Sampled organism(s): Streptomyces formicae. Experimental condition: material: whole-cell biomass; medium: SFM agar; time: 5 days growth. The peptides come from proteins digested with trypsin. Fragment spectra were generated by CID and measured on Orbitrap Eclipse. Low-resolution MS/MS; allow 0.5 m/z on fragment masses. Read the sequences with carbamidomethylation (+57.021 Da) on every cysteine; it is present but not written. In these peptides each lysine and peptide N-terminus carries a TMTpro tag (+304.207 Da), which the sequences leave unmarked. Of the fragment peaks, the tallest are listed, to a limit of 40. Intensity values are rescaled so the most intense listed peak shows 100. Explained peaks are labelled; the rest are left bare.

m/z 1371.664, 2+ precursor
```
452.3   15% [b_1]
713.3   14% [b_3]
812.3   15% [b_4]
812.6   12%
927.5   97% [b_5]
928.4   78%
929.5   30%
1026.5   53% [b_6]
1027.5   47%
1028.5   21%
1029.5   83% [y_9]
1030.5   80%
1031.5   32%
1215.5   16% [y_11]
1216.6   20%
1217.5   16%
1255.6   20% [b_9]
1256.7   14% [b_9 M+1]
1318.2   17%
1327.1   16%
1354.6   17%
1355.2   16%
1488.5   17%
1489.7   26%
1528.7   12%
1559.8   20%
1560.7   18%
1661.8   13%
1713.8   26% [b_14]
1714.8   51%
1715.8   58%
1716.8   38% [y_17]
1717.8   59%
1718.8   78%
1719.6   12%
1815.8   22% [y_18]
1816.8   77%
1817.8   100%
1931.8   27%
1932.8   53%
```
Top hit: FCTVDVGTANGTGEPQEIVCGAR - 0.90
PTMs: only the fixed ones; Molecular formula: C108[13C]7H185N31[15N]2O40S2; Bond coverage: 8 of 22; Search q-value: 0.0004; From protein: Phenylalanine--tRNA ligase beta subunit (pheT, A0A291Q3X9); Location: 68-90; Order not fixed by the main ion series: C2-T3, G7-A9, N10-T12, G13-E14, P15-R23